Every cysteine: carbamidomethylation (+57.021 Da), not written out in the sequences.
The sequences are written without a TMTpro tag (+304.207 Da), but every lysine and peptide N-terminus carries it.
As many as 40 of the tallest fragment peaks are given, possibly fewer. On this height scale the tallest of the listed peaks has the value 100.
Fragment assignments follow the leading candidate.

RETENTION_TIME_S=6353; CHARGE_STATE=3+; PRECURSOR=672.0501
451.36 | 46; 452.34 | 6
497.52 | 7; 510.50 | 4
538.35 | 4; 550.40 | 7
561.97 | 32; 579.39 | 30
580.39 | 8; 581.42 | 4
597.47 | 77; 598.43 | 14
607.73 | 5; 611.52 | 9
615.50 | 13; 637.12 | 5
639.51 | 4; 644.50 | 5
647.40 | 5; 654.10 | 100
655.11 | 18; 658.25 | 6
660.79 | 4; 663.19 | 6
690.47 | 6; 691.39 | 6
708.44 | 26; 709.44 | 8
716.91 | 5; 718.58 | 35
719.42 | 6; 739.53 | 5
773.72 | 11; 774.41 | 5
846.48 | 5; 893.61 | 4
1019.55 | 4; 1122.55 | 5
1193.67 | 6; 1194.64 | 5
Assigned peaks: 451.36 -> y1 +K; 579.39 -> y2 +Q; 708.44 -> y3 +E; 846.48 -> b5; 497.52 -> b6++ +F; 1122.55 -> b7 +E; 561.97 -> b7++; 1193.67 -> b8 +A; 597.47 -> b8++; 654.10 -> b9++ +I; 718.58 -> b10++ +E; 690.47 -> y3-H2O; 691.39 -> y3-NH3; 773.72 -> b11-H2O++; 452.34 -> y1 isotope; 580.39 -> y2 isotope; 1194.64 -> b8 isotope
Peptide candidates: {"ALDELFEAIEQK": "confident"}
Monoisotopic mass: 2013.1280 Da | Bond coverage: 7 of 11 | Taxon: Homo sapiens | Observed mass: 2013.128 Da

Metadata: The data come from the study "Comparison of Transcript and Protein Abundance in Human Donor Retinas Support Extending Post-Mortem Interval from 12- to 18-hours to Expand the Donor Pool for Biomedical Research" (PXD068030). Source species: Homo sapiens. Sample conditions: material: retina (macular punch inferior to fovea); mixed in multiplex: post-mortem interval 12 h and 18 h, 7 donors; fraction: high pH fraction 27% acetonitrile. Digested with trypsin. Setup: Orbitrap Eclipse, CID. Expect fragment mass errors of up to 0.5 m/z.